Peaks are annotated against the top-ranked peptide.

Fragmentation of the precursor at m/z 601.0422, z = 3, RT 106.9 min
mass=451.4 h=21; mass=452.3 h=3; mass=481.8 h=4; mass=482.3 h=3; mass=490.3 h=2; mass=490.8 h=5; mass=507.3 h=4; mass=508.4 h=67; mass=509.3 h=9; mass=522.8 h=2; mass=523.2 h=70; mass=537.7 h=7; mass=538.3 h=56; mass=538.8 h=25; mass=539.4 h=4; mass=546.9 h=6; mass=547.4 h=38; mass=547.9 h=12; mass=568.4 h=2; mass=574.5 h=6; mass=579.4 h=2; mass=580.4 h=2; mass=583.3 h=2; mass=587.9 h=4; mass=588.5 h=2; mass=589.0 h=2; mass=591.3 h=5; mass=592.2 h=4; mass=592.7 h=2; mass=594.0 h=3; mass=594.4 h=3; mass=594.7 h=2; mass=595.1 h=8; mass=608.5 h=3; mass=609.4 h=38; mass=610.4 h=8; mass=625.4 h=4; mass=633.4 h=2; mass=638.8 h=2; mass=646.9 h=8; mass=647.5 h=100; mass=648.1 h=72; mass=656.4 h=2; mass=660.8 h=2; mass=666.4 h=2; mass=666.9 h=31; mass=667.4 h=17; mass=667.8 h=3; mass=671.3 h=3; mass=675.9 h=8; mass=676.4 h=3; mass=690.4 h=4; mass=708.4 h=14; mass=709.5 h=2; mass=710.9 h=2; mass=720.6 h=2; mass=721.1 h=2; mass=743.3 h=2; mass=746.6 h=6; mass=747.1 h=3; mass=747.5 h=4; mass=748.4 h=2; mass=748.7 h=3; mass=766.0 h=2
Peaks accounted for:
mz,ion
451.4,y1
508.4,y2
609.4,y3
708.4,y4
633.4,b4
746.6,b5
547.4,b8^2+
647.5,b10^2+
538.3,b8-18^2+
666.9,b11-18^2+
595.1,p-18^3+
452.3,y1 13C
509.3,y2 13C
610.4,y3 13C
709.5,y4 13C
Peptide candidates: {"(+304.21)-AVTGIFSLVTGK(+304.21)": "99%"}
Formula: C71[13C]14H143N15[15N]4O22
Error: +2.3 ppm
Intensity explained: 54%
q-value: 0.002

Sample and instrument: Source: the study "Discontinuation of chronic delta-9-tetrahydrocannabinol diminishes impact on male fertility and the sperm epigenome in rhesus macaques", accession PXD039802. The sample was prepared from Macaca mulatta. Conditions of this sample: run type: fraction series; material: seminal fluid; mixed conditions: pre-THC, moderate THC, heavy THC and post-discontinuation samples plus pooled reference. Enzyme used for proteolysis: trypsin. Analysis was carried out on Orbitrap Fusion. Expect fragment mass errors of up to 0.5 m/z.